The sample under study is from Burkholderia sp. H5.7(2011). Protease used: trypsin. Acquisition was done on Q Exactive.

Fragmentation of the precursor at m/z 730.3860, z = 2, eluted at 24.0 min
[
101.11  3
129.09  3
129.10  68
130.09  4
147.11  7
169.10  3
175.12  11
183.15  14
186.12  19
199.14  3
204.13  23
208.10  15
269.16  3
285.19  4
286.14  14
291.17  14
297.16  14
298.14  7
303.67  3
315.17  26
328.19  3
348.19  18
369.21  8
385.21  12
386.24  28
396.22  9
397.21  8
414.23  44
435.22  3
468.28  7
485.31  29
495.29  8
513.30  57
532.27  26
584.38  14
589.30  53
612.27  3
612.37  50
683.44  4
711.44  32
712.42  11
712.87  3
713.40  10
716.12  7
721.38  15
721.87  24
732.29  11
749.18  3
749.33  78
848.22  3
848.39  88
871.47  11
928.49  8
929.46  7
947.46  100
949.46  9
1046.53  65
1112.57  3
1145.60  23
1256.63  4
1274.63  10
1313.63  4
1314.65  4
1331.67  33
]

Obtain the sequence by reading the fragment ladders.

Precursor record: m/z 730.3860 | charge 2+ | neutral mass 1458.757 Da.

y series, read from the C-terminus, starting from water plus a proton (19.018):
y1 147.11: +128.09 = K
y2 204.13: +57.02 = G
y3 291.17: +87.04 = S
y4 348.19: +57.02 = G
y5 435.22: +87.03 = S
y6 532.27: +97.05 = P
y7 589.30: +57.03 = G
y8 749.33: +160.03 = C(+57.02)
y9 848.39: +99.06 = V
y10 947.46: +99.07 = V
y11 1046.53: +99.07 = V
y12 1145.60: +99.07 = V
y13 1274.63: +129.03 = E
From the last y ion up to MH+: 185.13 = a gap, perhaps G + K

b series, N-terminal residue first, counted from a proton (1.007):
b2 186.12: +185.11 = a gap, perhaps G + K
b3 315.17: +129.05 = E
b4 414.23: +99.06 = V
b5 513.30: +99.07 = V
b6 612.37: +99.07 = V
b7 711.44: +99.07 = V
b8 871.47: +160.03 = C(+57.02)
b9 928.49: +57.02 = G
b11 1112.57: +184.08 = a gap, perhaps P + S
b13 1256.63: +144.06 = a gap, perhaps G + S
Subtracting water and the last b ion from MH+: 185.12 = a gap, perhaps G + K

Result: {185.11}EVVVVC[Carbamidomethyl]GPSGSGK, incomplete where a mass is shown.

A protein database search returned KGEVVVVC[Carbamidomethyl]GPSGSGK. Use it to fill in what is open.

185.11 Da is KG, whose residues add up to 185.116.
Whole peptide: calculated 1458.750 Da, measured 1458.757.

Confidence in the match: 0.99
Matched peaks: [(101.11, "a1"), (129.10, "y1-18"), (130.09, "y1-17"), (147.11, "y1"), (169.10, "b2-17"), (186.12, "b2"), (199.14, "internal-VV"), (204.13, "y2"), (286.14, "internal-GEV"), (291.17, "y3"), (297.16, "b3-18"), (298.14, "b3-17"), (315.17, "b3"), (328.19, "internal-EVV"), (348.19, "y4"), (385.21, "internal-GEVV"), (386.24, "a4"), (396.22, "b4-18"), (397.21, "b4-17"), (414.23, "b4"), (435.22, "y5"), (485.31, "a5"), (495.29, "b5-18"), (513.30, "b5"), (532.27, "y6"), (584.38, "a6"), (589.30, "y7"), (612.37, "b6"), (711.44, "b7"), (721.38, "precursor-18^2"), (721.87, "precursor-17^2"), (732.29, "y8-17"), (749.33, "y8"), (848.39, "y9"), (871.47, "b8"), (928.49, "b9"), (947.46, "y10"), (1046.53, "y11"), (1112.57, "b11"), (1145.60, "y12"), (1256.63, "b13"), (1274.63, "y13"), (1314.65, "y14-17"), (1331.67, "y14")]